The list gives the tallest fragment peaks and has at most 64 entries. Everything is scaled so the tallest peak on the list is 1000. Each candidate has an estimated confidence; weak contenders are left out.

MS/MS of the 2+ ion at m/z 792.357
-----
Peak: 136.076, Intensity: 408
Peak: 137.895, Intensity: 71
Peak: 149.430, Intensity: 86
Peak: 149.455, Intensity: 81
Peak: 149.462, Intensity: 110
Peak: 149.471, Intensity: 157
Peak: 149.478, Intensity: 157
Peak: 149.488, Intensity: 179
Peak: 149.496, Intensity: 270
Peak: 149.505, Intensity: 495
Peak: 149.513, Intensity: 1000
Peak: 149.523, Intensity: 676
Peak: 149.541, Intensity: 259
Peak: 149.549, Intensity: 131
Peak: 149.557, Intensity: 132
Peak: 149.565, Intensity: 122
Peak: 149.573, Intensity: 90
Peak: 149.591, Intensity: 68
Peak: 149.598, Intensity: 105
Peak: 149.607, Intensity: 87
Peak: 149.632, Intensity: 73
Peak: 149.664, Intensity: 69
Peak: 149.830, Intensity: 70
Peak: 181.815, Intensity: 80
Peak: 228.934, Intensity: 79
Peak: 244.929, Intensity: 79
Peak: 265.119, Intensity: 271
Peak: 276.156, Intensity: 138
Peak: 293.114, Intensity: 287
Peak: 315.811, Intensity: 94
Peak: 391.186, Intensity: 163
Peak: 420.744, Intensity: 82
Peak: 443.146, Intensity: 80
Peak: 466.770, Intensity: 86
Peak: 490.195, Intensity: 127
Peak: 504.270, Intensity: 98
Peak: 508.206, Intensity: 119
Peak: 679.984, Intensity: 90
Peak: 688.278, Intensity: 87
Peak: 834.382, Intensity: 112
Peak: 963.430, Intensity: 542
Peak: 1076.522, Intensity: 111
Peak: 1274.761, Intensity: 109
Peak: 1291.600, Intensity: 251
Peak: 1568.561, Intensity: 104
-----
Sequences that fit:
1. YENTIEENSIDEK (very high, 99%)
Mods: none | Formula: C66H102N16O29 | Backbone bonds with an ion: 7 of 12 | Protein's organism: Plasmodium berghei
Fragment assignments: 136.076 Y immonium; 265.119 a2; 276.156 y2; 293.114 b2; 391.186 y3; 490.195 b4-H2O; 504.270 y4; 508.206 b4; 834.382 y7; 963.430 y8; 1076.522 y9; 1291.600 y11

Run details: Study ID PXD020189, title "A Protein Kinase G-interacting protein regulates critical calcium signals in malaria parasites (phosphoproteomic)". The sample was sourced from Plasmodium berghei ANKA. The sample: strain: ANKA. Protease used: trypsin. The peptides were measured on Orbitrap Fusion Lumos.